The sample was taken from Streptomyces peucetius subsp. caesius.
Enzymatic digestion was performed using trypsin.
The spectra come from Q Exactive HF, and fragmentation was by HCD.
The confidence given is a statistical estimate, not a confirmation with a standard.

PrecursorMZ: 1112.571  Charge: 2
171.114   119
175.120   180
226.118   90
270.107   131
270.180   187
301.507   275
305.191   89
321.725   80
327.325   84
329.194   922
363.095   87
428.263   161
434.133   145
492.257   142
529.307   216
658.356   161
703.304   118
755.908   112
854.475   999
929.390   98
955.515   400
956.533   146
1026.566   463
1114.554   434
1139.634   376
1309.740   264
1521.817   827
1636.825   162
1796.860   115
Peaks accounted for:
b2: 171.114
y1: 175.120
internal PDG: 270.107
b3: 270.180
y3: 329.194
internal SC[Carbamidomethyl]D: 363.095
y4: 428.263
internal ASC[Carbamidomethyl]D: 434.133
y5: 529.307
y6: 658.356
b7: 703.304
y8: 854.475
y9: 955.515
y10: 1026.566
y11: 1139.634
y13: 1309.740
y15: 1521.817
y16: 1636.825
b18: 1796.860
Likeliest peptide: IGVASC[Carbamidomethyl]DPDGLLATPVETVPGR (confidence 50%); alternatively IGVASC[Carbamidomethyl]DPDGILATPVETVPGR (confidence 50%)
Mass alone cannot separate the I and L versions.
Precursor neutral mass: 2223.127 Da